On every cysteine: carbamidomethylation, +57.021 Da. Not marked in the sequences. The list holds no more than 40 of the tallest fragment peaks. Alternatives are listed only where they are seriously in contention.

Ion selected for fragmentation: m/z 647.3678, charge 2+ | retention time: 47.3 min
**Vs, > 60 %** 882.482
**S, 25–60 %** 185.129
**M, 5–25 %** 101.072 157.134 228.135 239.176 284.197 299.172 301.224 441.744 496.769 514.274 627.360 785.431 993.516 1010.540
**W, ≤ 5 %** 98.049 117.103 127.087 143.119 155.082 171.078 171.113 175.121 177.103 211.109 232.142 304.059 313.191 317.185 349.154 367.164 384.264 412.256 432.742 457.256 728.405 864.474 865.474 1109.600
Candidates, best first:
#1 IAVQPGTLGPQGR [0.99]
Elemental formula: C56H96N18O17
Precursor error: +0.7 ppm
Share of listed intensity explained: 87%
Backbone bonds with an ion: 10 of 12
From protein: Collagen alpha-2(IV) chain (Col4a2, P08122)
Position in protein: 1392-1404
Taxon: Mus musculus
Measured neutral mass: 1292.721 Da
Identified fragments:
y1 175.121
y2 232.142
y4 457.256
y5 514.274
y6 627.360
y7 728.405
y8 785.431
y9 882.482
y9++ 441.744
y10 1010.540
y11 1109.600
b2 185.129
b3 284.197
b4 412.256
y9-H2O 864.474
y9-H2O++ 432.742
y10-NH3 993.516
y10-H2O++ 496.769
a2 157.134
a4 384.264
int PG-CO 127.087
int AV-CO 143.119
int PG 155.082
int AV 171.113
int VQ 228.135
int AVQ 299.172
imm. Q 101.072

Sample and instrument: Sample origin: Mus musculus. Recorded for this sample: strain: C57BL/6J; genotype: wild type; material: peritoneum; site: original labeled patch; treatment: surface matrix labeling with NHS-biotin and distant injury; time: 24 hours post injury; extract: streptavidin pulldown of biotin-labeled matrix. Proteins were cut into peptides with trypsin. Spectra were recorded on Q Exactive HF using HCD fragmentation.